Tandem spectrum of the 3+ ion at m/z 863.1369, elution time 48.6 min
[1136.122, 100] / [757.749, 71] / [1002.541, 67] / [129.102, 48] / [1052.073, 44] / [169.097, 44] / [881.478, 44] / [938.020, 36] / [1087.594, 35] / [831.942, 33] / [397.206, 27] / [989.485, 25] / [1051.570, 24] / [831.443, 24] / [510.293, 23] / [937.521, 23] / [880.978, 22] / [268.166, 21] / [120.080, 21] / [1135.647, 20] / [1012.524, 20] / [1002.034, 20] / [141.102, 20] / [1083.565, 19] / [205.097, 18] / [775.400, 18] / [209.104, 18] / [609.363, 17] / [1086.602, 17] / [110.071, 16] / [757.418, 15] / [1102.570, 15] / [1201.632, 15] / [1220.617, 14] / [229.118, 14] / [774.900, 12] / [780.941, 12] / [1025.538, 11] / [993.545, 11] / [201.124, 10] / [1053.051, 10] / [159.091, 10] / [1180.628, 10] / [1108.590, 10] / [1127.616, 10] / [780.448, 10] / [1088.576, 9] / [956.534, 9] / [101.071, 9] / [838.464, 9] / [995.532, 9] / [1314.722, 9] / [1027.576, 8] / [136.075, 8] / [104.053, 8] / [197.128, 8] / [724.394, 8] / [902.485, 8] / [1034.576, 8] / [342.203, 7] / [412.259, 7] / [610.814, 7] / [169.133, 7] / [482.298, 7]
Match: FGIPAVELVLTNLHAGGKFGQGAYK, high, 90%
Modifications: none
Monoisotopic mass: 2586.3958 Da
Intensity explained: 47%
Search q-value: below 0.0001
From protein: DNA gyrase subunit B (gyrB, B2URM5)
Measured neutral mass: 2586.389 Da
Order not fixed by the main ion series: F1-G2, P4-A5, T11-L13, G16-K25
Assignments:
mz,ion
101.071,imm. Q
110.071,imm. H
120.080,imm. F
129.102,y1-H2O
136.075,imm. Y
205.097,b2
268.166,internal-GIP
342.203,internal-VEL
397.206,internal-PAVE
510.293,internal-PAVEL
609.363,internal-PAVELV
610.814,y12 2+
757.418,y22 3+
774.900,y15 2+
775.400,y15 2+ iso1
831.443,y16 2+
831.942,y16 2+ iso1
880.978,y17 2+
881.478,y17 2+ iso1
937.521,y18 2+
938.020,y18 2+ iso1
1002.034,y19 2+
1012.524,y10
1051.570,y20 2+
1052.073,y20 2+ iso1
1083.565,y11
1220.617,y12

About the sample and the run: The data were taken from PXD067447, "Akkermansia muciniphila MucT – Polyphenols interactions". Species of origin: Akkermansia muciniphila ATCC BAA-835. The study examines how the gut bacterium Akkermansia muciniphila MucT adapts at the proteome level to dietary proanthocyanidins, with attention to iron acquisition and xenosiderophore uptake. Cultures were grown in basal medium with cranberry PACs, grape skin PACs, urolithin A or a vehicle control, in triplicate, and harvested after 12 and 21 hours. Proteins were proteolysed with trypsin. MS instrument: Orbitrap Exploris 480 | fragmentation: HCD.